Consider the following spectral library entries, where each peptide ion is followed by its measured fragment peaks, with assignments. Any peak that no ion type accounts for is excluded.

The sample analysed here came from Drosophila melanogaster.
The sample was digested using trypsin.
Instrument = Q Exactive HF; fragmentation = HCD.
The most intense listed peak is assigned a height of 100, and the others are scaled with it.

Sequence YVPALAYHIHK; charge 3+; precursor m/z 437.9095
110.072  19% Imm-H
129.103  12% y_1-H2O
130.086  6% y_1-NH3
136.076  100% Imm-Y
141.102  32% internal PA-CO
147.113  9% y_1
169.097  37% internal PA
235.144  70% a_2
263.139  6% b_2
266.161  10% y_2-H2O
282.181  10% internal PAL
284.172  12% y_2
350.535  6% y_9^3+
353.220  6% internal PALA
372.165  6% internal AYH
397.255  6% y_3
476.772  5% y_8^2+
485.251  8% internal LAYH
525.298  6% y_9^2+
534.316  6% y_4
653.341  7% internal PALAYH
697.374  11% y_5
768.418  15% y_6
881.499  14% y_7
952.536  8% y_8
Posterior probability: 90%